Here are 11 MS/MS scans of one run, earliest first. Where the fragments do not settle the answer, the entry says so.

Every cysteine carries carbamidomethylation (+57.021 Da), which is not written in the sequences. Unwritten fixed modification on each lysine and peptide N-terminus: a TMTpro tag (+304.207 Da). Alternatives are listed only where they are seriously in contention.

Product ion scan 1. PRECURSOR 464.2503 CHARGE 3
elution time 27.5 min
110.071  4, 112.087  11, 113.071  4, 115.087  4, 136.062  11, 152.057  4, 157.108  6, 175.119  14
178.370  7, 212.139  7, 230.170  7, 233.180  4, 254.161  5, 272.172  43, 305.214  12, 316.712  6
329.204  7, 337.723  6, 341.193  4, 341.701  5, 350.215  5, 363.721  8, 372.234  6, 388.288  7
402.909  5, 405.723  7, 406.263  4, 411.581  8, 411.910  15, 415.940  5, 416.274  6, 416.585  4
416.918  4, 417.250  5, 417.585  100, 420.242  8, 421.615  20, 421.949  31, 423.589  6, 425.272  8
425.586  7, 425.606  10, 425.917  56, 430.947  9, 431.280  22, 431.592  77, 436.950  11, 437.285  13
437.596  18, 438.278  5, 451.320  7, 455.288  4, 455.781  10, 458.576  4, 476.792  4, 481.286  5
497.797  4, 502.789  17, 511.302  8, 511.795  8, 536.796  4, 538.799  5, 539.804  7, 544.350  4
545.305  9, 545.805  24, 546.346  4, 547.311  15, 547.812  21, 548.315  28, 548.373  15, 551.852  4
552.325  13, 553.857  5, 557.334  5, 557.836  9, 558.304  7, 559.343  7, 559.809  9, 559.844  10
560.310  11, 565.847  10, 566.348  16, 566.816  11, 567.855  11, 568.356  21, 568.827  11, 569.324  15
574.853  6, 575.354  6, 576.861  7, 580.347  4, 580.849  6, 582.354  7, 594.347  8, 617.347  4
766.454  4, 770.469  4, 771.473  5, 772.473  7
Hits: {"THRPRS[Phospho]PR": "98%"}
Precursor mass error: -1.8 ppm; Observed mass: 1389.729 Da
Ion assignments: 431.592 -> p-H3PO4+++, 272.172 -> y2, 175.119 -> y1, 305.214 -> tag ion, 112.087 -> imm. R-NH3, 511.302 -> b6-H3PO4++, 594.347 -> y5-H3PO4, 157.108 -> y1-H2O, 350.215 -> b3++, 254.161 -> y2-H2O, 341.701 -> b3-NH3++, 110.071 -> imm. H, 341.193 -> y3-H3PO4, 476.792 -> b5++, 406.263 -> b1, 458.576 -> p-NH3+++

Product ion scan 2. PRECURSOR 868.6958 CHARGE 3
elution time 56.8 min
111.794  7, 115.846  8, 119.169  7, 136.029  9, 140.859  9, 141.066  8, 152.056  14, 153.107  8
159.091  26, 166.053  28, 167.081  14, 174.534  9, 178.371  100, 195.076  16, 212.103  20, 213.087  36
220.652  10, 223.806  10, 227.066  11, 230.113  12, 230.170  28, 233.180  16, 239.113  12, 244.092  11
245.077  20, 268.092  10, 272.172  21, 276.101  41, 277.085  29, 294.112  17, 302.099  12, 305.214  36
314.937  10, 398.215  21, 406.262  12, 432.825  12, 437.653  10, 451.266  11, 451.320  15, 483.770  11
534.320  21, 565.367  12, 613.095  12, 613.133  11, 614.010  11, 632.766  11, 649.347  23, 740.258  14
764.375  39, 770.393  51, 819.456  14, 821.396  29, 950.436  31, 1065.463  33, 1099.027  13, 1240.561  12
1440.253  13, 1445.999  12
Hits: {"TQDDGEDENNTWNGNSTQQM[Oxidation]": "90%"}
Precursor mass error: +0.7 ppm; Observed mass: 2603.066 Da
Ion assignments: 276.101 -> y2-H2O, 764.375 -> b4, 305.214 -> tag ion, 1065.463 -> b7, 950.436 -> b6, 277.085 -> y2-NH3, 821.396 -> b5, 166.053 -> y1, 159.091 -> imm. W, 649.347 -> b3, 534.320 -> b2, 294.112 -> y2, 406.262 -> b1, 230.113 -> y2-CH4SO, 302.099 -> int DGE

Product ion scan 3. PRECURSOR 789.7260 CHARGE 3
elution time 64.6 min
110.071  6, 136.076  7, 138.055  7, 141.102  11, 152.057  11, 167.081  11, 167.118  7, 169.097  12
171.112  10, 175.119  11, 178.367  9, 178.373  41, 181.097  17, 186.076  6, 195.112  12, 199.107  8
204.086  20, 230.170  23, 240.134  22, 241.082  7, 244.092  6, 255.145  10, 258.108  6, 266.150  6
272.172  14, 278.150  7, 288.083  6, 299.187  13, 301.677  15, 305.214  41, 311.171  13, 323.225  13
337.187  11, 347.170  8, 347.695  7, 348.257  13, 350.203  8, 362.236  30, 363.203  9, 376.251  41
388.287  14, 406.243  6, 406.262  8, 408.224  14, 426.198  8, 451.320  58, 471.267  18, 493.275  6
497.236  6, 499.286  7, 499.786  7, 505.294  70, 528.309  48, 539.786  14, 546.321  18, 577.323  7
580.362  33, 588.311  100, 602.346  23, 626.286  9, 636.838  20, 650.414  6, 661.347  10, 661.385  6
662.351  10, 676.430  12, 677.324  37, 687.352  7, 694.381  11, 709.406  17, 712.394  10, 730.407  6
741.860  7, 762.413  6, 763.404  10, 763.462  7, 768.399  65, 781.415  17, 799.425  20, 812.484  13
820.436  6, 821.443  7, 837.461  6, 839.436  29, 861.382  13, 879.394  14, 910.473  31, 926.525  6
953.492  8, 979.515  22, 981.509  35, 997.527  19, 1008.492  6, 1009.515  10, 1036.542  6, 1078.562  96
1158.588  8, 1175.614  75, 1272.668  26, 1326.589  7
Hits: {"GPSPSS[Phospho]PTPPPAAAPAEQAPR": "85%", "GPS[Phospho]PSSPTPPPAAAPAEQAPR": "5%"}
Localization is not certain.
Precursor mass error: -1.3 ppm; Observed mass: 2366.156 Da
Ion assignments for the leading candidate: 588.311 -> y12++, 1078.562 -> y11, 1175.614 -> y12, 768.399 -> y7, 528.309 -> b3-H2O, 305.214 -> tag ion, 981.509 -> y10, 910.473 -> y9, 362.236 -> b1, 839.436 -> y8, 1272.668 -> y13, 240.134 -> int PAA, 636.838 -> y13++, 799.425 -> b6-H3PO4, 997.527 -> b8-H3PO4, 471.267 -> y4, 546.321 -> b3, 181.097 -> int PT-H2O, 408.224 -> int PPAAA, 539.786 -> y11++, 879.394 -> b6-H2O, 272.172 -> y2, 311.171 -> int PAAA, 195.112 -> int PP, 169.097 -> int PA, 175.119 -> y1, 337.187 -> int PPAA, 141.102 -> int PA-CO, 171.112 -> int PT-CO, 712.394 -> b5-H2O, 255.145 -> y2-NH3, 363.203 -> int PPPA, 426.198 -> int PAEQ, 1158.588 -> y12-NH3, 199.107 -> int PT, 167.118 -> int PP-CO, 266.150 -> int PPA, 497.236 -> int PAEQA, 730.407 -> b5, 258.108 -> int EQ

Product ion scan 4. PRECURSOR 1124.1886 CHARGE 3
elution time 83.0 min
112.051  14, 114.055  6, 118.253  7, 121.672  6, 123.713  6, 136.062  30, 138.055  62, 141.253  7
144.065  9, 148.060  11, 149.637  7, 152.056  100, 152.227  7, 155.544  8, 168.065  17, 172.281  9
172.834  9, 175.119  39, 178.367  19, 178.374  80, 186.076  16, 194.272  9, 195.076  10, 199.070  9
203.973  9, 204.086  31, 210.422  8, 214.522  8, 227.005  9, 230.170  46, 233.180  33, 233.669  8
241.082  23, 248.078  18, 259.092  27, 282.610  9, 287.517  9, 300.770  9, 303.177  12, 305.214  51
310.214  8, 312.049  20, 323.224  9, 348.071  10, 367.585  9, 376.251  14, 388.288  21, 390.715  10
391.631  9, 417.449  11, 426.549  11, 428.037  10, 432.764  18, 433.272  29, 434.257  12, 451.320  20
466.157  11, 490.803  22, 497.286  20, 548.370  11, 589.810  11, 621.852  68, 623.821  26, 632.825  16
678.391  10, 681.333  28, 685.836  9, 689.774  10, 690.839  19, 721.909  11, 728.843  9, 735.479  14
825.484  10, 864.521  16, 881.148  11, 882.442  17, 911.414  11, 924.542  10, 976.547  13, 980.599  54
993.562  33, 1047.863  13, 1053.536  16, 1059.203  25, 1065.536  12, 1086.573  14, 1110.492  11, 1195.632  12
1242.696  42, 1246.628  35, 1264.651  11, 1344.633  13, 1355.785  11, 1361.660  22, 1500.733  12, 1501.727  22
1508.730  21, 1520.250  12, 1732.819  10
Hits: {"QKDFDIS[Phospho]EQNDS[Phospho]SDEEKQR": "90%"}
Precursor mass error: -4.3 ppm; Observed mass: 3369.544 Da
Ion assignments: 621.852 -> b5++, 980.599 -> b3, 305.214 -> tag ion, 1242.696 -> b5, 175.119 -> y1, 993.562 -> y5, 433.272 -> b1, 490.803 -> b3++, 497.286 -> y5++, 432.764 -> y4++, 864.521 -> y4, 632.825 -> y8-H3PO4++, 735.479 -> y3, 303.177 -> y2, 1195.632 -> y7, 1264.651 -> y8-H3PO4, 1355.785 -> b6, 678.391 -> b6++

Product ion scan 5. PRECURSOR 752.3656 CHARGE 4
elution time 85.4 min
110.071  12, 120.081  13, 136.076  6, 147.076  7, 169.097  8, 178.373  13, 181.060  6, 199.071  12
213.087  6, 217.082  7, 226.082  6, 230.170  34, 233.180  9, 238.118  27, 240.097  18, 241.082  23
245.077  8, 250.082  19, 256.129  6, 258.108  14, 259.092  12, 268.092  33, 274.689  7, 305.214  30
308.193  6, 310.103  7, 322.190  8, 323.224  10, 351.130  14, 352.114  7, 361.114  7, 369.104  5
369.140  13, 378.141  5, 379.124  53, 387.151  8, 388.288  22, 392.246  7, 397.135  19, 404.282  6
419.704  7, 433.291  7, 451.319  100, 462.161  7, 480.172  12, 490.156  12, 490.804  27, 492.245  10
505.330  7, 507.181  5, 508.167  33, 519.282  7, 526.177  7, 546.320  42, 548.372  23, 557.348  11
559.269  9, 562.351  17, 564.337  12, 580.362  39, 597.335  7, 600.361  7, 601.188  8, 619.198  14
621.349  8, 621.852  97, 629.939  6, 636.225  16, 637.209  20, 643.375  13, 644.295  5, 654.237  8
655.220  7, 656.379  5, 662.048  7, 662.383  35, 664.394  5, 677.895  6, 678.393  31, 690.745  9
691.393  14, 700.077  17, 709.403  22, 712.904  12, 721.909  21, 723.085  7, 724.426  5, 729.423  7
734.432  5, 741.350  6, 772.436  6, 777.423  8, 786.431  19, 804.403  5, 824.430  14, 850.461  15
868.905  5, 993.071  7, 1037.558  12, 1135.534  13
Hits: {"QKDFDISEQNDSS[Phospho]DEEK": "45%", "QKDFDISEQNDS[Phospho]SDEEK": "45%", "QKDFDIS[Phospho]EQNDSSDEEK": "5%"}
Localization is not certain.
Observed mass: 3005.433 Da
Ion assignments for the leading candidate: 451.319 -> y1, 621.852 -> b5++, 580.362 -> y2, 678.393 -> b6++, 305.214 -> tag ion, 490.804 -> b3++, 709.403 -> y3, 721.909 -> b7++, 786.431 -> b8++, 562.351 -> y2-H2O, 850.461 -> b9++, 824.430 -> y4, 691.393 -> y3-H2O, 120.081 -> imm. F, 712.904 -> b7-H2O++, 564.337 -> b4++, 777.423 -> b8-H2O++, 433.291 -> b2++, 644.295 -> y16++++

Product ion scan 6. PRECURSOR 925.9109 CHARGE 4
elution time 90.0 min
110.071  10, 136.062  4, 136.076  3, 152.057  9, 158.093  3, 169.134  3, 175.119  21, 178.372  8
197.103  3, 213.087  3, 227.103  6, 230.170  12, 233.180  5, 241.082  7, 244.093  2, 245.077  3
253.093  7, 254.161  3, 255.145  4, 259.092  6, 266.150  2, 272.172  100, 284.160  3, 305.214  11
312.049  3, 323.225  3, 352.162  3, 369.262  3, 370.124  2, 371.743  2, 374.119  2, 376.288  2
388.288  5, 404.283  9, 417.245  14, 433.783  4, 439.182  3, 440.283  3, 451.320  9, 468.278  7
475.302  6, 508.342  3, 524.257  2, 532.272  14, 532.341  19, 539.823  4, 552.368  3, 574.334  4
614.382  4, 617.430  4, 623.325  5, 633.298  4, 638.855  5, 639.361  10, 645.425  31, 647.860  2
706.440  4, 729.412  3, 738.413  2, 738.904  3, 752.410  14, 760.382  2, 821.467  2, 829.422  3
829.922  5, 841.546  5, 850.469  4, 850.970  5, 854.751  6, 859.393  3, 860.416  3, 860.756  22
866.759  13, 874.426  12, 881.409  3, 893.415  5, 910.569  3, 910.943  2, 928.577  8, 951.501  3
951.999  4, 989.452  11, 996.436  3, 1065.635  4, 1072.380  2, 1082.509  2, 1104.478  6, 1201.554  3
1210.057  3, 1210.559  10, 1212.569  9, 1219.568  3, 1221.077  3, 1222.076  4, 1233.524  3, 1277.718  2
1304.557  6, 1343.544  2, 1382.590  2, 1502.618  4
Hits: {"VQIPVSHPDPEPVSDNEDDS[Phospho]YDEEVHDPR": "70%", "VQIPVSHPDPEPVSDNEDDSY[Phospho]DEEVHDPR": "20%", "VQIPVSHPDPEPVS[Phospho]DNEDDSYDEEVHDPR": "5%"}
Localization is not certain.
Observed mass: 3699.614 Da
Ion assignments for the leading candidate: 272.172 -> y2, 645.425 -> b3, 175.119 -> y1, 532.341 -> b2, 752.410 -> b11++, 305.214 -> tag ion, 110.071 -> imm. H, 639.361 -> b9++, 404.283 -> b1, 928.577 -> b6, 241.082 -> int EE-H2O, 253.093 -> int HD, 259.092 -> int EE, 227.103 -> int PE, 841.546 -> b5, 623.325 -> y5, 850.970 -> b13++ M+1, 1065.635 -> b7, 617.430 -> a3, 255.145 -> y2-NH3, 850.469 -> b13++, 951.999 -> b15++ M+1, 633.298 -> int PVSHPD, 245.077 -> int ED, 352.162 -> int VHD, 213.087 -> int PD, 996.436 -> y8, 284.160 -> int PVS, 881.409 -> y7, 910.569 -> b6-H2O, 439.182 -> int PDPE, 254.161 -> y2-H2O, 951.501 -> b15++, 136.076 -> imm. Y, 158.093 -> y1-NH3, 374.119 -> int DEE, 266.150 -> int PVS-H2O, 376.288 -> a1, 1277.718 -> b9, 244.093 -> int NE, 1343.544 -> y11-H3PO4, 524.257 -> y4

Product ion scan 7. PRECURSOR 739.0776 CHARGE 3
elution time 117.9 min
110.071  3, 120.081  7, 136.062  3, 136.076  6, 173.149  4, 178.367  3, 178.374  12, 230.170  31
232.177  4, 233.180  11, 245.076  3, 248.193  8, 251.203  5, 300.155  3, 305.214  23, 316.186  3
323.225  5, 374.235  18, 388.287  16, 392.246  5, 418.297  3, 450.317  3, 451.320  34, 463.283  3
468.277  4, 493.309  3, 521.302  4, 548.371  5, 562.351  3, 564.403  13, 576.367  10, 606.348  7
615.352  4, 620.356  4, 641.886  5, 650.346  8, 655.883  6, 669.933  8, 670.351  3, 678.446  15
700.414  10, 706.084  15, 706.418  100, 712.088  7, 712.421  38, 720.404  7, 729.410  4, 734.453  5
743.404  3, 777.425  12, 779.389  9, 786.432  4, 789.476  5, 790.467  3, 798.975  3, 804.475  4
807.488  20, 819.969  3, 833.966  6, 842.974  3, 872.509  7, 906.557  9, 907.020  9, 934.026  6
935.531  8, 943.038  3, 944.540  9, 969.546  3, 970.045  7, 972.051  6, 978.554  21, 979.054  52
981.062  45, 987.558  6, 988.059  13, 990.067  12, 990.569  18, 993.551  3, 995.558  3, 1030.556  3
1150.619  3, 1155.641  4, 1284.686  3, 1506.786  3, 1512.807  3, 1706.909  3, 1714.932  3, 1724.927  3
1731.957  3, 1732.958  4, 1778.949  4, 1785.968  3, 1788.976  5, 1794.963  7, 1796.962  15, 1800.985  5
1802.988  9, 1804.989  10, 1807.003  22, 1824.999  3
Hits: {"S[Phospho]FEEKVENLK": "99%"}
Precursor mass error: -0.4 ppm; Observed mass: 2214.211 Da
Ion assignments: 706.418 -> p-H3PO4+++, 451.320 -> y1, 305.214 -> tag ion, 807.488 -> y4, 678.446 -> y3, 564.403 -> y2, 777.425 -> b8-H3PO4++, 906.557 -> y5, 779.389 -> b4-H3PO4, 650.346 -> b3-H3PO4, 669.933 -> y6++, 606.348 -> b5-H3PO4++, 720.404 -> b7-H3PO4++, 120.081 -> imm. F, 872.509 -> y9++, 655.883 -> b6-H3PO4++, 833.966 -> b9-H3PO4++, 734.453 -> y7++, 789.476 -> y4-H2O, 521.302 -> b2-H3PO4, 790.467 -> y4-NH3, 798.975 -> y8++

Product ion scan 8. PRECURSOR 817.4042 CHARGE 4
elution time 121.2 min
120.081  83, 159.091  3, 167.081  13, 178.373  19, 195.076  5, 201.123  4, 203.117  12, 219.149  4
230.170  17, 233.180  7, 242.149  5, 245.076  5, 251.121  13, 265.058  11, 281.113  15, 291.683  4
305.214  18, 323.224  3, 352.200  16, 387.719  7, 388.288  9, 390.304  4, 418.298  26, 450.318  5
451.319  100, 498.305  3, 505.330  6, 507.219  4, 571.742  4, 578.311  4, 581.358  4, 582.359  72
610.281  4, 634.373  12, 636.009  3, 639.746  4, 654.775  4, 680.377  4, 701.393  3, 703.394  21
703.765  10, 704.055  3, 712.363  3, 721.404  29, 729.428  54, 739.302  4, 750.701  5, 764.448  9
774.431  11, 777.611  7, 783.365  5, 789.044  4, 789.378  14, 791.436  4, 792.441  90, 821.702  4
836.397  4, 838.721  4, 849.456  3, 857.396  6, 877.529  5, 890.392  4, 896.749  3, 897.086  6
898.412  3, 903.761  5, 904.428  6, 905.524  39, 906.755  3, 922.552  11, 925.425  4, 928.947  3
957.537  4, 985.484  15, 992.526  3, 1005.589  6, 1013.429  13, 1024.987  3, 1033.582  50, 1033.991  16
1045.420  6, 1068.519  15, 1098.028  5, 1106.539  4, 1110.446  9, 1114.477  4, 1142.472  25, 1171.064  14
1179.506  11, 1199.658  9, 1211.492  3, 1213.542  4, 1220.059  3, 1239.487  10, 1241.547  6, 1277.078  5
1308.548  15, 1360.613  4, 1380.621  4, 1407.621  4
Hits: {"ISESALQPS[Phospho]PPPRGDYDDEVFMK": "99%"}
Precursor mass error: +0.4 ppm; Observed mass: 3265.588 Da
Ion assignments: 451.319 -> y1, 792.441 -> b5, 120.081 -> imm. F, 582.359 -> y2, 729.428 -> y3, 1033.582 -> b7, 905.524 -> b6, 721.404 -> b4, 418.298 -> b1, 703.394 -> b4-H2O, 305.214 -> tag ion, 985.484 -> y14++, 1068.519 -> y16-H3PO4++, 1171.064 -> b19-H3PO4++, 634.373 -> b3, 265.058 -> int PS[Phospho], 774.431 -> b5-H2O, 764.448 -> a5, 1199.658 -> b9-H3PO4, 1005.589 -> a7, 505.330 -> b2, 245.076 -> int DE, 242.149 -> int LQ, 877.529 -> a6, 1098.028 -> b17++, 1106.539 -> b18-H3PO4++, 291.683 -> y2++, 957.537 -> y5, 390.304 -> a1, 1220.059 -> b19++

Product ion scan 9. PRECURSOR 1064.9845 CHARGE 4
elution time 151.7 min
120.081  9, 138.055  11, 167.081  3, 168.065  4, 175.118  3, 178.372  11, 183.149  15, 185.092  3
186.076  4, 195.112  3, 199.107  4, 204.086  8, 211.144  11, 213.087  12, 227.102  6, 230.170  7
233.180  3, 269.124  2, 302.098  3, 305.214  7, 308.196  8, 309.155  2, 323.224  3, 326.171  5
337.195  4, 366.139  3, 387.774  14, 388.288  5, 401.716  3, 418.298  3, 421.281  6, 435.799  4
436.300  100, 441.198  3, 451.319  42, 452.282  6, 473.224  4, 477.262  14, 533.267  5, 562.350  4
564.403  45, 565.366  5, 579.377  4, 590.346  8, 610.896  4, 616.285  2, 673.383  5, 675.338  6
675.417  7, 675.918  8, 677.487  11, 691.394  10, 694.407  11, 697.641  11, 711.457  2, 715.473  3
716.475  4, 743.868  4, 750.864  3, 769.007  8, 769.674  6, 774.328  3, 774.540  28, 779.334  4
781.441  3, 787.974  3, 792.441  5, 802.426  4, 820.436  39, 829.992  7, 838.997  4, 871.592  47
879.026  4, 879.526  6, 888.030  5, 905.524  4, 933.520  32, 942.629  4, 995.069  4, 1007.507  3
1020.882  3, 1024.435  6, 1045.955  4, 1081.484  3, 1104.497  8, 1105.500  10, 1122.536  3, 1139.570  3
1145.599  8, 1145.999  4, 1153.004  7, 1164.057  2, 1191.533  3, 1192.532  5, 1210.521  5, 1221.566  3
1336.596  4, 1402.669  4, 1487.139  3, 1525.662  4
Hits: {"GDLTELPNGLGET[Phospho]RGS[Phospho]EDDTDDDGEDFAPPILK": "55%", "GDLTELPNGLGETRGS[Phospho]EDDT[Phospho]DDDGEDFAPPILK": "20%", "GDLTELPNGLGET[Phospho]RGSEDDT[Phospho]DDDGEDFAPPILK": "10%"}
Localization is not certain.
Observed mass: 4255.909 Da
Ion assignments for the leading candidate: 436.300 -> y5++, 871.592 -> y5, 564.403 -> y2, 451.319 -> y1, 820.436 -> b5, 933.520 -> b6, 774.540 -> y4, 183.149 -> int LP-CO, 477.262 -> b2, 387.774 -> y4++, 211.144 -> int LP, 677.487 -> y3, 691.394 -> b4, 120.081 -> imm. F, 590.346 -> b3, 308.196 -> int PPI, 305.214 -> tag ion, 421.281 -> int PPIL, 1210.521 -> y19++, 673.383 -> b4-H2O, 792.441 -> a5, 942.629 -> y6, 562.350 -> a3, 802.426 -> b5-H2O, 905.524 -> a6, 195.112 -> int PP, 302.098 -> int DGE, 269.124 -> int PNG

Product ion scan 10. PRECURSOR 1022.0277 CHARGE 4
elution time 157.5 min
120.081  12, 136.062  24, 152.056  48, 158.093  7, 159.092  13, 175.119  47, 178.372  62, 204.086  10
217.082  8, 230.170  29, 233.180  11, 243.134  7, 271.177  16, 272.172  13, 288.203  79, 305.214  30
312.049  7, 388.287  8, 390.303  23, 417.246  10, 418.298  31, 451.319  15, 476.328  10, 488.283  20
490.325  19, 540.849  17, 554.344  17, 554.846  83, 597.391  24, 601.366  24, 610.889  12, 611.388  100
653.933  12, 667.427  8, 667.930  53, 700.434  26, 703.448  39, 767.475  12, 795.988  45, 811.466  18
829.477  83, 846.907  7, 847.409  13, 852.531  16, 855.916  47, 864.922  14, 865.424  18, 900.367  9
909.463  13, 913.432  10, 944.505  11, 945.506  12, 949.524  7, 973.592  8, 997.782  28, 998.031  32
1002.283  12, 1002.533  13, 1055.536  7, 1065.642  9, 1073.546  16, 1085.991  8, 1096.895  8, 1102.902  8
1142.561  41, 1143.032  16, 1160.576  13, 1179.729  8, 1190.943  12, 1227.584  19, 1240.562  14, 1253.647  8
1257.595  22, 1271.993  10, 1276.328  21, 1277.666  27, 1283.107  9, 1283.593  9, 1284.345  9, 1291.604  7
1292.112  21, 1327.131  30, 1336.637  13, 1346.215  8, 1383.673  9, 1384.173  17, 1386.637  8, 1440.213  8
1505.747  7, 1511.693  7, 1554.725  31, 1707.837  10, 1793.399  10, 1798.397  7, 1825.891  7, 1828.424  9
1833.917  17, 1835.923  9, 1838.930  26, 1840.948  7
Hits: {"IKEELIAQGLLESEDRPAEDS[Phospho]EDEVLAELR": "99%"}
Precursor mass error: +1.6 ppm; Observed mass: 4084.082 Da
Ion assignments: 611.388 -> b5++, 554.846 -> b4++, 829.477 -> y7, 288.203 -> y2, 667.930 -> b6++, 175.119 -> y1, 855.916 -> y15-H3PO4++, 795.988 -> b9++, 1142.561 -> y10-H3PO4, 703.448 -> b7++, 1554.725 -> y14-H3PO4, 418.298 -> b1, 305.214 -> tag ion, 1327.131 -> y24-H3PO4++, 700.434 -> y6, 601.366 -> y5, 390.303 -> a1, 1257.595 -> y11-H3PO4, 1292.112 -> y23-H3PO4++ M+1, 488.283 -> y4, 490.325 -> b3++, 1227.584 -> y22-H3PO4++, 811.466 -> y7-H2O, 1384.173 -> y25-H3PO4++ M+1, 271.177 -> y2-NH3, 1073.546 -> y9, 852.531 -> b10++, 767.475 -> b8++, 945.506 -> y8 M+1, 944.505 -> y8, 913.432 -> y16-H3PO4++, 417.246 -> y3, 1383.673 -> y25-H3PO4++, 973.592 -> b12++, 1386.637 -> y12-H3PO4, 1085.991 -> y19-H3PO4++, 1440.213 -> y26-H3PO4++, 217.082 -> int ES, 1291.604 -> y23-H3PO4++, 158.093 -> y1-NH3, 1055.536 -> y9-H2O, 243.134 -> int EL

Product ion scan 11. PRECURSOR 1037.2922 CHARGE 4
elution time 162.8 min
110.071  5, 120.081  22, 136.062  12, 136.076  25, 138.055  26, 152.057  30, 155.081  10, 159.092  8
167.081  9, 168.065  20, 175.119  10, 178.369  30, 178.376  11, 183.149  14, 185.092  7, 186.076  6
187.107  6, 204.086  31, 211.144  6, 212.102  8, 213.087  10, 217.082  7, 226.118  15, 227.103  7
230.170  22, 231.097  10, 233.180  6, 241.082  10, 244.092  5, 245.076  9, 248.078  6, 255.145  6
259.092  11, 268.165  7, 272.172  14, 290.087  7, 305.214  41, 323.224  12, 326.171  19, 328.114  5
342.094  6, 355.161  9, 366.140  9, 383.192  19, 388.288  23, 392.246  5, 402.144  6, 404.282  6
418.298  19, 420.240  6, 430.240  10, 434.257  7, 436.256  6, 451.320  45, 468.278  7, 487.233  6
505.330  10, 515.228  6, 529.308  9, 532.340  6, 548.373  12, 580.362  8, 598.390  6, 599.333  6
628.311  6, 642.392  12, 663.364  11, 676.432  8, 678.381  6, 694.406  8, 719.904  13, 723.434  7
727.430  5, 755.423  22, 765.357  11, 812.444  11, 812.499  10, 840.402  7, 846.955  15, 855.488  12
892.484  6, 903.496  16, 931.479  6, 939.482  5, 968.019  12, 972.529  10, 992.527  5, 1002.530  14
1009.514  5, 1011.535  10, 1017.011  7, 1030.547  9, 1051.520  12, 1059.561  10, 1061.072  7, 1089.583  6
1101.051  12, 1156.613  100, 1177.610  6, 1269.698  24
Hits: {"SEEDKQLANS[Phospho]LESVGPIDYILPSCGIIVSAPR": "99%"}
Precursor mass error: +3.5 ppm; Observed mass: 4145.140 Da
Ion assignments: 1156.613 -> y11, 305.214 -> tag ion, 136.076 -> imm. Y, 1269.698 -> y12, 755.423 -> b8++, 383.192 -> int GPID, 326.171 -> int PID, 903.496 -> b11-H3PO4++, 846.955 -> b10-H3PO4++, 272.172 -> y2, 719.904 -> b7++, 1051.520 -> b13-H2O++, 1101.051 -> b14-H2O++, 968.019 -> b12-H3PO4++, 642.392 -> y6, 812.444 -> b9++, 663.364 -> b6++, 765.357 -> b4, 1059.561 -> y10, 430.240 -> y4, 972.529 -> y9, 812.499 -> y8, 175.119 -> y1, 1011.535 -> b13-H3PO4++, 529.308 -> y5, 1017.011 -> b12++, 1061.072 -> b14-H3PO4++, 268.165 -> int GPI, 1089.583 -> b15-H3PO4++, 255.145 -> y2-NH3, 599.333 -> b5++, 628.311 -> int PSCGII, 515.228 -> int PSCGI, 402.144 -> int PSCG, 392.246 -> b1, 939.482 -> y31++++

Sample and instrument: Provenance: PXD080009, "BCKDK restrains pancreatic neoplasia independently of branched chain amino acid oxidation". The sample was obtained from Mus musculus. Proteolysis was carried out with trypsin. For these measurements the instrument was Orbitrap Fusion Lumos and fragmentation was done by HCD.